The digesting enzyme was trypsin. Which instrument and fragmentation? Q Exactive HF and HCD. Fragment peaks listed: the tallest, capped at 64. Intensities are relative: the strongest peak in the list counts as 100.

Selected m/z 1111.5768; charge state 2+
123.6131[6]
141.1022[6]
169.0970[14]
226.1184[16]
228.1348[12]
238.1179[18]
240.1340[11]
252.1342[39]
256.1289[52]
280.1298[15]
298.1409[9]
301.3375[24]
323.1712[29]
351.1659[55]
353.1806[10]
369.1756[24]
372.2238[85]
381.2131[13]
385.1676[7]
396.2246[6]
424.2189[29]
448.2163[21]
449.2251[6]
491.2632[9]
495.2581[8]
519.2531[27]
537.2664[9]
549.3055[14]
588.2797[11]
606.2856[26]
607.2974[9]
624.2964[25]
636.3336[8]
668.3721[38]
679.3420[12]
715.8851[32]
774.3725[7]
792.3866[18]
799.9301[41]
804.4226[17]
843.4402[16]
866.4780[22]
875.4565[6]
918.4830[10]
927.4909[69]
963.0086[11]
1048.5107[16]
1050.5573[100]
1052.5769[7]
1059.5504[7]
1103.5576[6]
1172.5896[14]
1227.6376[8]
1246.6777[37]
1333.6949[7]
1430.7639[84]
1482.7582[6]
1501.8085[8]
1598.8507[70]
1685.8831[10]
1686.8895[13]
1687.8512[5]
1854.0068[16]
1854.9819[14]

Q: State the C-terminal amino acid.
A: Lysine, written K.

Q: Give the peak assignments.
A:
* 372.2238 = y3
* 668.3721 = y6
* 866.4780 = y8
* 1050.5573 = y10
* 1246.6777 = y12
* 1430.7639 = y14
* 715.8851 = y14++
* 1501.8085 = y15
* 1598.8507 = y16
* 799.9301 = y16++
* 1685.8831 = y17
* 843.4402 = y17++
* 927.4909 = y19++
* 963.0086 = y20++
* 298.1409 = b3
* 369.1756 = b4
* 537.2664 = b6
* 624.2964 = b7
* 792.3866 = b9
* 1172.5896 = b13
* 918.4830 = y19-H2O++
* 280.1298 = b3-H2O
* 351.1659 = b4-H2O
* 448.2163 = b5-H2O
* 519.2531 = b6-H2O
* 606.2856 = b7-H2O
* 774.3725 = b9-H2O
* 141.1022 = int PA-CO
* 169.0970 = int PA
* 226.1184 = int QP
* 238.1179 = int PAS-H2O
* 240.1340 = int PAA
* 256.1289 = int PAS
* 353.1806 = int PASP
* 381.2131 = int PSPV
* 424.2189 = int PASPA
* 495.2581 = int PTPAQ
* 549.3055 = int PAPSPV
* 1686.8895 = y17 isotope

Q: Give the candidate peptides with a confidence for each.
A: EPAAPASPAPSPVPSPTPAQPQK 99%

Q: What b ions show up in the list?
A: b3, b4, b6, b7, b9 and b13.

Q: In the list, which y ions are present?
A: y3, y6, y8, y10, y12, y14, y15, y16, y17, y19 and y20.

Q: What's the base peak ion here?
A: That's y10 at m/z 1050.5573, in other words the last 10 residues (PSPTPAQPQK), charge 1+.

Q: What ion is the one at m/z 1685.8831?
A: At m/z 1685.8831 the ion is y17, which denotes the last 17 residues (SPAPSPVPSPTPAQPQK), charge 1+.